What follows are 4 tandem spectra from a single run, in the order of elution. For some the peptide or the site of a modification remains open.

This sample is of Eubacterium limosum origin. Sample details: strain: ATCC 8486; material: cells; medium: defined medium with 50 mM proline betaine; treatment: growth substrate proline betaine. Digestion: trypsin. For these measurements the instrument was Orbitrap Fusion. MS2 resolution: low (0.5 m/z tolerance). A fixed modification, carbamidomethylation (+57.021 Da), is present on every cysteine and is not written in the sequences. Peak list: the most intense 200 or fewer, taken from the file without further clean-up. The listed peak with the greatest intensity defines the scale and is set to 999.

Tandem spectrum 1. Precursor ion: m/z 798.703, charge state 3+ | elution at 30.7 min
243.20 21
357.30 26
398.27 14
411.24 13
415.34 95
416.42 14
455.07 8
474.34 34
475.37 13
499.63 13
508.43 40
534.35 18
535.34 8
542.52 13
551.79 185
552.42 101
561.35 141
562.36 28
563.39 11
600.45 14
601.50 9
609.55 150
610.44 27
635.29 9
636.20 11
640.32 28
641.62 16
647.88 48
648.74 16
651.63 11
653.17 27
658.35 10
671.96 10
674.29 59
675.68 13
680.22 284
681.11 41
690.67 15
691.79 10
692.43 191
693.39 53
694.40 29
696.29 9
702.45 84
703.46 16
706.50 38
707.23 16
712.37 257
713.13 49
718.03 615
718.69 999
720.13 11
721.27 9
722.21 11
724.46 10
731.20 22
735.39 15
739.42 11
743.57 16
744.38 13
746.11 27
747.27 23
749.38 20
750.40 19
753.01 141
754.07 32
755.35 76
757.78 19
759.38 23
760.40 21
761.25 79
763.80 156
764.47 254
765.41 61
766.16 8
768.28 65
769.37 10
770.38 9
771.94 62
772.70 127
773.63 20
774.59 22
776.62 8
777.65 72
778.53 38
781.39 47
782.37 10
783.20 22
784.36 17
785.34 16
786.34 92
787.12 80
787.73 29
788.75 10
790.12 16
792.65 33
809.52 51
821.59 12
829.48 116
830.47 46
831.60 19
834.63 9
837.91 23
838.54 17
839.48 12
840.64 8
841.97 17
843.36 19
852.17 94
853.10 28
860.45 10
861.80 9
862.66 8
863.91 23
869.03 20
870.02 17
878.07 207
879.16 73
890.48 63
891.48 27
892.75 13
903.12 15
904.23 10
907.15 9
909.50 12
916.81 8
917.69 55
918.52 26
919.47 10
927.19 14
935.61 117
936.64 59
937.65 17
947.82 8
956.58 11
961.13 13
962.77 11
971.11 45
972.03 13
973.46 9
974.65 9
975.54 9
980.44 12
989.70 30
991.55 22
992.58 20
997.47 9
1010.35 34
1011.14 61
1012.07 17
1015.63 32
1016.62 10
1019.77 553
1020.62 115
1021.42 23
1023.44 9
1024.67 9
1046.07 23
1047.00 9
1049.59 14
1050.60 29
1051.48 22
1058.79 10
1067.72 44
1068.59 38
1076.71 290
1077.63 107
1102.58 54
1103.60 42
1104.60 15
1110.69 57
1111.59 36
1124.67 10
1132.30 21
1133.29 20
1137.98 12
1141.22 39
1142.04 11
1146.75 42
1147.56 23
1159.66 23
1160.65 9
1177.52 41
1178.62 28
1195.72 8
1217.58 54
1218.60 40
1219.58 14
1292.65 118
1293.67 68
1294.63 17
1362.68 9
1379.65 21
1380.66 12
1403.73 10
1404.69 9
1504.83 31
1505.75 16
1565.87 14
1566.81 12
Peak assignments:
  474.34 y4
  561.35 y5
  692.43 y6
  829.48 y7
  415.34 y7^2+
  1015.63 y8
  1102.58 y9
  551.79 y9^2+
  1217.58 y10
  609.55 y10^2+
  702.45 y11^2+
  1504.83 y12
  753.01 y12^2+
  809.52 y13^2+
  878.07 y14^2+
  935.61 y15^2+
  971.11 y16^2+
  1019.77 y17^2+
  680.22 y17^3+
  1076.71 y18^2+
  718.03 y18^3+
  1141.22 y19^2+
  243.20 b2
  357.30 b3
  640.32 b6
  890.48 b8
  991.55 b9
  1177.52 b10
  1292.65 b11
  1379.65 b12
  852.17 b14^2+
  917.69 b15^2+
  989.70 b17^2+
  1046.07 b18^2+
  1110.69 b19^2+
  759.38 b7-18
  475.37 y4 iso1
  562.36 y5 iso1
  693.39 y6 iso1
  830.47 y7 iso1
  891.48 b8 iso1
  1016.62 y8 iso1
  1103.60 y9 iso1
  1178.62 b10 iso1
  1218.60 y10 iso1
  1293.67 b11 iso1
  1380.66 b12 iso1
  1505.75 y12 iso1
First choice: IENPADHITWN[Deamidated]SWHMSGIER, 99%
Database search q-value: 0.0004; Precursor neutral mass: 2393.087 Da

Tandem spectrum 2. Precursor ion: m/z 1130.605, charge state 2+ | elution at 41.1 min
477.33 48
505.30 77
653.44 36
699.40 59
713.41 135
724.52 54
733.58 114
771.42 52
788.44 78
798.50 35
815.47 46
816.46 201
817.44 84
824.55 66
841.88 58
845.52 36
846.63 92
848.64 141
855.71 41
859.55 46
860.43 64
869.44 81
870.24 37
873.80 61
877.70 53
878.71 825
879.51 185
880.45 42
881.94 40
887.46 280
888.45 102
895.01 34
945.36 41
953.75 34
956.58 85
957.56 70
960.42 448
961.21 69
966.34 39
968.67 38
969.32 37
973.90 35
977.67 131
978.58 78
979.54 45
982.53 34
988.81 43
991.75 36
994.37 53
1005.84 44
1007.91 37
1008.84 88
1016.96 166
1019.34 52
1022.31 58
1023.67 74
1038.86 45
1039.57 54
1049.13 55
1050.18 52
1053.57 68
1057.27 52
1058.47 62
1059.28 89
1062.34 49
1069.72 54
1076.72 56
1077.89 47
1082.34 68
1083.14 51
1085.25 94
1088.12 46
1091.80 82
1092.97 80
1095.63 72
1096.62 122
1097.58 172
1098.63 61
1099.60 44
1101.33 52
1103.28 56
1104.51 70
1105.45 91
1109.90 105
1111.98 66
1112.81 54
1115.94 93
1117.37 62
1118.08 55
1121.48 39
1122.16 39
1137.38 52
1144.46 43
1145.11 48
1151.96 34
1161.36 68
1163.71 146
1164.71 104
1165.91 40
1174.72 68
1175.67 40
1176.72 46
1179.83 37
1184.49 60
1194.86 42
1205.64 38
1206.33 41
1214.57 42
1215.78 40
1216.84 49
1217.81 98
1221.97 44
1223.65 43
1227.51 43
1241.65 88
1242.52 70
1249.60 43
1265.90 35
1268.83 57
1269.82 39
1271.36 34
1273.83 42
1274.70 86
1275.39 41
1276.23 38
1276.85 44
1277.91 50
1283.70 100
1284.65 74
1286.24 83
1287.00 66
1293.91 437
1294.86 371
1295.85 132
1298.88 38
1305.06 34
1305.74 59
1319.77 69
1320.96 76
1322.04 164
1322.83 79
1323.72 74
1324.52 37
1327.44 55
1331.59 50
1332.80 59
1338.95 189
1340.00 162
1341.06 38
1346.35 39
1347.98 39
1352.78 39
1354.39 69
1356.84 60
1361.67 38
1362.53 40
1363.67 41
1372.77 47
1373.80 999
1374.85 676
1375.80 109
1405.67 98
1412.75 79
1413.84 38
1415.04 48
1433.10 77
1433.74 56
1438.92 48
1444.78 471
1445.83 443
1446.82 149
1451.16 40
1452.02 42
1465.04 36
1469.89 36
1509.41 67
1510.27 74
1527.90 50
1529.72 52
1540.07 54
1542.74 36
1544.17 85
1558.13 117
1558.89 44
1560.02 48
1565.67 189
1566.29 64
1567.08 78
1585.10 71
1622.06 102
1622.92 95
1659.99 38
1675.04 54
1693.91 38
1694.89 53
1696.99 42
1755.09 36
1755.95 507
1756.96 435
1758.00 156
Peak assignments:
  733.58 y6
  848.64 y7
  977.67 y8
  1076.72 y9
  1163.71 y10
  1373.80 y12
  1444.78 y13
  1755.95 y16
  878.71 y16^2+
  960.42 y17^2+
  505.30 b4
  816.46 b7
  887.46 b8
  1097.58 b10
  1283.70 b12
  1412.75 b13
  699.40 b6-18
  798.50 b7-18
  869.44 b8-18
  477.33 a4
  788.44 a7
  956.58 a9
  817.44 b7 iso1
  888.45 b8 iso1
  978.58 y8 iso1
  1077.89 y9 iso1
  1098.63 b10 iso1
  1164.71 y10 iso1
  1284.65 b12 iso1
  1374.85 y12 iso1
  1413.84 b13 iso1
  1445.83 y13 iso1
  1756.96 y16 iso1
First choice: VELYPDVAPISVEN[Deamidated]FLNLVK, 80% or VELYPDVAPISVENFLN[Deamidated]LVK, 20%
Precursor neutral mass: 2259.195 Da

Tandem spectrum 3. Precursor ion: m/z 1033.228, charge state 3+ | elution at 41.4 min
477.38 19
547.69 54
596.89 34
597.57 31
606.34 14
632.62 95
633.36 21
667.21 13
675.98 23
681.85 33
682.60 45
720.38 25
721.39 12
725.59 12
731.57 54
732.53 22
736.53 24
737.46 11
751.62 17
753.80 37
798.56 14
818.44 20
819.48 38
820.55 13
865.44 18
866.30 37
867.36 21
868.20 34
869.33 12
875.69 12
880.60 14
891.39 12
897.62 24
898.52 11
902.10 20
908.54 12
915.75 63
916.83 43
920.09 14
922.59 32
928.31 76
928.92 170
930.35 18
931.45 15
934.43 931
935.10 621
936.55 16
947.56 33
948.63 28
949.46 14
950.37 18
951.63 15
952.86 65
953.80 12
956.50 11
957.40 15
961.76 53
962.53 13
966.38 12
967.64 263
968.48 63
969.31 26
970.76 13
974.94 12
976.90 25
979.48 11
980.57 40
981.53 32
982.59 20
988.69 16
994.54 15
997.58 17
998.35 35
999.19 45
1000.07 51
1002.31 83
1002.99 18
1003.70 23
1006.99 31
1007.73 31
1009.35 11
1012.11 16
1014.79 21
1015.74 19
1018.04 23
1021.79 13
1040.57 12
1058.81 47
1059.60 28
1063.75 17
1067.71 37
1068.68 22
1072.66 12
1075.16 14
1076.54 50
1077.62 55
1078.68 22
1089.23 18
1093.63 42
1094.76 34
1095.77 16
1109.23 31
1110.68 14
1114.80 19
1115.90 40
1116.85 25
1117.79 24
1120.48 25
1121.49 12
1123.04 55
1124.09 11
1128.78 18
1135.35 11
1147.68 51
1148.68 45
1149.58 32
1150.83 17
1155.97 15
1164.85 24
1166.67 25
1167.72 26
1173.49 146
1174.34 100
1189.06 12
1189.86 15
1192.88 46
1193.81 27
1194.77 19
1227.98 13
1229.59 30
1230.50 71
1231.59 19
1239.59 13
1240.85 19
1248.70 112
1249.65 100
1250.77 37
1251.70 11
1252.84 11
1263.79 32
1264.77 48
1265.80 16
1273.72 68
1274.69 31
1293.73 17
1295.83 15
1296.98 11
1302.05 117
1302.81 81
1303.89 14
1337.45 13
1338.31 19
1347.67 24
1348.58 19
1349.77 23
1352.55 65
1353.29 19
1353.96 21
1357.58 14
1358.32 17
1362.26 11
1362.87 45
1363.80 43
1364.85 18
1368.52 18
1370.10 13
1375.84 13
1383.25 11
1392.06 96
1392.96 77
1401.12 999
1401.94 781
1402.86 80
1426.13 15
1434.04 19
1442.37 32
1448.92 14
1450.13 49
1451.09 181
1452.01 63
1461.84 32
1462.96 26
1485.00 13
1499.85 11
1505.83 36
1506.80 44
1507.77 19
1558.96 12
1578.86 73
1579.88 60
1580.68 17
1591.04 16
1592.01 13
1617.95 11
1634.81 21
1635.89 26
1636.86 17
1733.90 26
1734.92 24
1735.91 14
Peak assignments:
  720.38 y6
  819.48 y7
  1077.62 y9
  1506.80 y14
  1635.89 y15
  818.44 y15^2+
  1173.49 y22^2+
  1273.72 y24^2+
  1401.12 y27^2+
  934.43 y27^3+
  1451.09 y28^2+
  967.64 y28^3+
  980.57 b10
  1093.63 b11
  1263.79 b13
  632.62 b13^2+
  1362.87 b14
  1461.84 b15
  928.92 y27-18^3+ or y27-17^3+
  1302.05 y25^2+ or b26-18^2+
  721.39 y6 iso1
  820.55 y7 iso1
  1078.68 y9 iso1
  1094.76 b11 iso1
  1363.80 b14 iso1
  1462.96 b15 iso1
  1507.77 y14 iso1
  1636.86 y15 iso1
First choice: VPVPTGSLTQLVAVVEGTVTAEQ[Deamidated]VNEAMKK via the M+1 peak, 45% or VPVPTGSLTQLVAVVEGTVTAEQVNEAMKK via the M+2 peak, 35% or VPVPTGSLTQLVAVVEGTVTAEQVN[Deamidated]EAMKK via the M+1 peak, 5%
Precursor neutral mass: 3096.662 Da (M+1 peak)

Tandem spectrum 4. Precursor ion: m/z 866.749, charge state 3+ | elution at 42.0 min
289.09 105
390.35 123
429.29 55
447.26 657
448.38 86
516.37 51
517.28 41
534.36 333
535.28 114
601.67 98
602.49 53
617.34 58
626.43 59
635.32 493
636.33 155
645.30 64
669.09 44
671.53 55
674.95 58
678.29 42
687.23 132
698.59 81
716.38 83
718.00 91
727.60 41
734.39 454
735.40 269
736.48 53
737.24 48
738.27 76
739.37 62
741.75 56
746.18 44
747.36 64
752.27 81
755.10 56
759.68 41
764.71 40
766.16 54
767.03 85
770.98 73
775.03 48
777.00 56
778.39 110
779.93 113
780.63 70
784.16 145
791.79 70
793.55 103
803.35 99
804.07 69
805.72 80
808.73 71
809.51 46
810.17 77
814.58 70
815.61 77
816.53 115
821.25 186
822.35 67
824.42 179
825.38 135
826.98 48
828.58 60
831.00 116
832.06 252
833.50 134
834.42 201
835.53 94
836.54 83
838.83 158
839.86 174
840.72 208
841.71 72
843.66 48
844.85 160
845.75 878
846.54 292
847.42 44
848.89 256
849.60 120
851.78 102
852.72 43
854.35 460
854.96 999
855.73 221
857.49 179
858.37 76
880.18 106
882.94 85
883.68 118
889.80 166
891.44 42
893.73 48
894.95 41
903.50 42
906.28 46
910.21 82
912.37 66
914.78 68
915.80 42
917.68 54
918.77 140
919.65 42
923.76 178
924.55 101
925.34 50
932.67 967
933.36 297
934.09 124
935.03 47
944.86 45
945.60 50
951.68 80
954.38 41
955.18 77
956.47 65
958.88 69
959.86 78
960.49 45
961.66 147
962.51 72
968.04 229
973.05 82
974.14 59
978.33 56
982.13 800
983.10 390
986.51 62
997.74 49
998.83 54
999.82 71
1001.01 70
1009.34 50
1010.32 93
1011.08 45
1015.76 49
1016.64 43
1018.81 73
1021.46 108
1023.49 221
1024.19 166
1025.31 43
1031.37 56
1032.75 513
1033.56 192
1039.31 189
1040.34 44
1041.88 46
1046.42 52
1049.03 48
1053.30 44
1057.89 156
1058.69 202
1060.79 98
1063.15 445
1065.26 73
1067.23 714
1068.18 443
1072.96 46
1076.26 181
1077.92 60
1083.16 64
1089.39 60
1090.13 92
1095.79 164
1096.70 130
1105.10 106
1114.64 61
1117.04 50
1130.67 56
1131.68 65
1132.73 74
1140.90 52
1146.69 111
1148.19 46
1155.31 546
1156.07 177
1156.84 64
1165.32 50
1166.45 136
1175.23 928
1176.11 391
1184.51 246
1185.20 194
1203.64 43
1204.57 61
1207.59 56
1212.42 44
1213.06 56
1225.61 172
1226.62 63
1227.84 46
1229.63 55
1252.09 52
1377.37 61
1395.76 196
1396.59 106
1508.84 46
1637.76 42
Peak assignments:
  289.09 y3
  390.35 y4
  534.36 y6
  635.32 y7
  833.50 y9
  961.66 y10
  687.23 y14^2+
  779.93 y15^2+
  845.75 y16^2+
  968.04 y19^2+
  1225.61 b11
  1395.76 b13
  698.59 b13^2+
  882.94 b16^2+
  982.13 b18^2+
  1032.75 b19^2+
  1155.31 b22^2+
  617.34 y7-18
  645.30 b6-18
  803.35 b8-18
  1021.46 b10-18
  973.05 b18-18^2+
  1023.49 b19-18^2+
  1095.79 b21-18^2+
  447.26 y5 or b4
  716.38 b7-18 or y8-18
  734.39 y8 or b7
  932.67 y18^2+ or b17^2+
  1067.23 b20-18^2+ or y21-18^2+
  1076.26 y21^2+ or b20^2+
  535.28 y6 iso1
  636.33 y7 iso1
  962.51 y10 iso1
  1226.62 b11 iso1
  1396.59 b13 iso1
First choice: VMSEDTASSMWGILQQVVTSGTGGR via the M+1 peak, 99%
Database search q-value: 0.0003; Precursor neutral mass: 2597.225 Da (M+1 peak)